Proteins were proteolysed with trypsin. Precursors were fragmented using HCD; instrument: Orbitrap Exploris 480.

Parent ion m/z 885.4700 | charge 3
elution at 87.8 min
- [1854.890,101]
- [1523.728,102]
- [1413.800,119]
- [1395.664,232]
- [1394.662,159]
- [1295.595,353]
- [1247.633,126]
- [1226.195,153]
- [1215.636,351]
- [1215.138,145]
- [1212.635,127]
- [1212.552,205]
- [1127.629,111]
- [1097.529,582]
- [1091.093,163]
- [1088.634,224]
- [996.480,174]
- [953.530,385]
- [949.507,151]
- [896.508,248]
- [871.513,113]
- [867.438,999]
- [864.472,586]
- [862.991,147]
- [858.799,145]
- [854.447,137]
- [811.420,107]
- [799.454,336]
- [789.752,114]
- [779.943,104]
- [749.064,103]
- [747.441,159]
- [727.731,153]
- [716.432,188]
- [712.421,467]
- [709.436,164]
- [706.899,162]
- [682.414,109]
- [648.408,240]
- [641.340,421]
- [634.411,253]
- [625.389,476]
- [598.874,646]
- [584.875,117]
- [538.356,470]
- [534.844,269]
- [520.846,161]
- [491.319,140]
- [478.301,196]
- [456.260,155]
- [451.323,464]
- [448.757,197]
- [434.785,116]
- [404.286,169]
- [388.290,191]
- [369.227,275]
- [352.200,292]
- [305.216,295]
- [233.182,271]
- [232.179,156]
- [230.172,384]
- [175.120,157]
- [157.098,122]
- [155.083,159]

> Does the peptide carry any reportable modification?
Yep: a TMTpro tag on the N-terminus, a TMTpro tag on K1 and oxidation on M7.

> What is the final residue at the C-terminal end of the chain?
R (arginine).

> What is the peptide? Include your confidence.
(+304.21)-K(+304.21)MSLQVM(+15.99)DTEPEGQSPPR (0.99)

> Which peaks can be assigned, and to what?
y8+ 867.438, b5++ 598.874, y10+ 1097.529, y6+ 641.340, y12-CH4SO+ 1295.595, tag ion 305.216, y3-NH3+ 352.200, y3+ 369.227, b4++ 534.844, b6++ 648.408, y13-CH4SO+ 13C 1395.664, y11+ 1212.552, b3++ 478.301, y9+ 996.480, y13-CH4SO+ 1394.662, y1+ 175.120, y4+ 456.260, b2++ 434.785

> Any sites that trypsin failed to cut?
Total missed: 1 (after K1).